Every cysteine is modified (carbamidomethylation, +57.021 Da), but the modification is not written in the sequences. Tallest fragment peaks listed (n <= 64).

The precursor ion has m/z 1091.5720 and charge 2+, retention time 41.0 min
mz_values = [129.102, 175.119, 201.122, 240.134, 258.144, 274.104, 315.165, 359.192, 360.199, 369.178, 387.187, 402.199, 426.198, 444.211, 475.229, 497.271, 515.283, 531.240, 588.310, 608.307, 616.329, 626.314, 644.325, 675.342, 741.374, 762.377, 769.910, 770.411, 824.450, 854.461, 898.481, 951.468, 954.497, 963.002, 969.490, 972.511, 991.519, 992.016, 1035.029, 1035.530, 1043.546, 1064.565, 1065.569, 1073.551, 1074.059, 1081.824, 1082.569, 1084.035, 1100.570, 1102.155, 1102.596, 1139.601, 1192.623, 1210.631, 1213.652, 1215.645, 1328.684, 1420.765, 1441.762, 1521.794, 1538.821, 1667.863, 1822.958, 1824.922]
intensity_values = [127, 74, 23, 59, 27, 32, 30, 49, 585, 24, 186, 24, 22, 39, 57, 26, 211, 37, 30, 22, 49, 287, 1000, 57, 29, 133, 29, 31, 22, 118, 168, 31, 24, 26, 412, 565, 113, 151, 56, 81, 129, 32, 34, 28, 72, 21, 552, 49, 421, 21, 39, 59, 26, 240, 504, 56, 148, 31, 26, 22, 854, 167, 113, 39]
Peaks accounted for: 175.119 (y1 +R); 360.199 (y3 +GQ); 475.229 (y4 +D); 588.310 (y5 +L); 675.342 (y6 +S); 762.377 (y7 +S); 972.511 (y9 +PI); 1043.546 (y10 +A); 1100.570 (y11 +G); 1213.652 (y12 +L); 1328.684 (y13 +D); 1441.762 (y14 +L); 1538.821 (y15 +P); 769.910 (y15^2); 1667.863 (y16 +E); 898.481 (y17^2 +K); 963.002 (y18^2 +E); 991.519 (y19^2 +G); 1035.029 (y20^2 +S); 201.122 (b2 +LS); 258.144 (b3 +G); 387.187 (b4 +E); 515.283 (b5 +K); 644.325 (b6 +E); 741.374 (b7 +P); 854.461 (b8 +L); 969.490 (b9 +D); 1082.569 (b10 +L); 1139.601 (b11 +G); 1210.631 (b12 +A); 1420.765 (b14 +PI); 1822.958 (b18); 954.497 (y9-H2O); 1521.794 (y15-NH3); 240.134 (b3-H2O); 369.178 (b4-H2O); 497.271 (b5-H2O); 626.314 (b6-H2O); 951.468 (b9-H2O); 1064.565 (b10-H2O); 1192.623 (b12-H2O); 359.192 (a4); 616.329 (a6); 274.104 (int(SGE)); 315.165 (int(GEK)); 402.199 (int(SGEK)); 444.211 (int(GEKE)); 770.411 (y15^2 M+1); 992.016 (y19^2 M+1); 1035.530 (y20^2 M+1); 1065.569 (b10-H2O M+1)
Rank 1: LSGEKEPLDLGAPISSLDGQR
Confidence: 99%
Formula: C93H156N26O34
Monoisotopic mass: 2181.1277 Da
Error: +0.8 ppm
Intensity explained: 94%

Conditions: The sample: run type: standard. Fragmentation technique: HCD. No biological sample was used; the peptides were synthesised.